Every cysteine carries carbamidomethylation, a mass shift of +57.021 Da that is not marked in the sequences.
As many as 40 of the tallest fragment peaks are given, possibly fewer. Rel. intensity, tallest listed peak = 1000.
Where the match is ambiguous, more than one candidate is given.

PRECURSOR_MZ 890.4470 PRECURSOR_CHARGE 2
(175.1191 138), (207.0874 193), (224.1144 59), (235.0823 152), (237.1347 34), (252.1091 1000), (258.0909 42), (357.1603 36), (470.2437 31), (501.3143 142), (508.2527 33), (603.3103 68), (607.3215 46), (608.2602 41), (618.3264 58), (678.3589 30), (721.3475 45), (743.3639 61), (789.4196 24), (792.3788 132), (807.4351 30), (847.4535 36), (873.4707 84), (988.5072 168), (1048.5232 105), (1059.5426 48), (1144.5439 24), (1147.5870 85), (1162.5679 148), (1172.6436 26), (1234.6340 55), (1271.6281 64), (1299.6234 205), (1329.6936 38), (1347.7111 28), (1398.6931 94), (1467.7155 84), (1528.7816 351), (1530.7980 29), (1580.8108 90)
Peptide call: HNPCVLAPTTAHVSLY
ID confidence: 99%
Modifications: only the fixed ones
Chemical formula: C79H122N22O23S
Theoretical neutral mass: 1778.8774 Da
Explained intensity: 73%
Bonds covered: 8 of 15
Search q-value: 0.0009
Order taken from the database: H1-N2, P3-V5, P8-A11, L15-Y16
Assigned peaks: y_5 = 618.3264, y_9 = 988.5072, y_10 = 1059.5426, y_14 = 1528.7816, b_2 = 252.1091, b_5 = 608.2602, b_6 = 721.3475, b_7 = 792.3788, b_11 = 1162.5679, b_12 = 1299.6234, b_13 = 1398.6931, b_14^2 = 743.3639, b_2-17 = 235.0823, b_11-18 = 1144.5439, b_14-18 = 1467.7155, b_15-18 = 1580.8108, a_2 = 224.1144, a_12 = 1271.6281, int. HV = 237.1347, int. PC = 258.0909, int. PCV = 357.1603, int. PCVL = 470.2437, int. PTTAH = 508.2527, int. PTTAHV = 607.3215

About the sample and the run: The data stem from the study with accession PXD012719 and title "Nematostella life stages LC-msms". The sample analysed here came from Nematostella vectensis. Digested with trypsin. Acquired on Q Exactive. Note that fragments of known charge are reported as if singly charged.